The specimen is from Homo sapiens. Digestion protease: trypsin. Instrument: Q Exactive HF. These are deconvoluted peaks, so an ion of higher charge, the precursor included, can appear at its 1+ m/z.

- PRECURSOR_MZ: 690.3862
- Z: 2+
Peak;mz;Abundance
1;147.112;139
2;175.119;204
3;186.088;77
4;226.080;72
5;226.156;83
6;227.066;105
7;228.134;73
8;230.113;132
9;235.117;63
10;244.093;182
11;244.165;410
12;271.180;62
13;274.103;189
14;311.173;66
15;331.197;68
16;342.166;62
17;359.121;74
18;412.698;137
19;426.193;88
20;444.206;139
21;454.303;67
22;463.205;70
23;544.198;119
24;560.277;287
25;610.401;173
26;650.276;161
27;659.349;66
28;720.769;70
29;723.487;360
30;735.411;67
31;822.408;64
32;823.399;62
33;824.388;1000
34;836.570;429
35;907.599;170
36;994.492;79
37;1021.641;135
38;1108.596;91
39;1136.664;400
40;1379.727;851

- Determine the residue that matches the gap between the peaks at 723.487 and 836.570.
  The separation is 113.083, consistent with leucine or isoleucine (L/I) at residue mass 113.084.

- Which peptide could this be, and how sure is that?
  1. DQDNAIIRPLPK, 99%

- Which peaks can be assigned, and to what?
  * 147.11 = y1
* 226.08 = b2-H2O
* 226.16 = y2-H2O
* 227.07 = b2-NH3
* 244.09 = b2
* 244.17 = y2
* 359.12 = b3
* 454.30 = y4
* 544.20 = b5
* 610.40 = y5
* 723.49 = y6
* 836.57 = y7
* 907.60 = y8
* 1021.64 = y9
* 1136.66 = y10

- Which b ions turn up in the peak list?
  b2, b3 and b5.

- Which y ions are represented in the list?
  y1, y2, y4, y5, y6, y7, y8, y9 and y10.

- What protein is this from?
  DnaJ homolog subfamily C member 13 (DNAJC13, O75165), residues 1062 to 1073.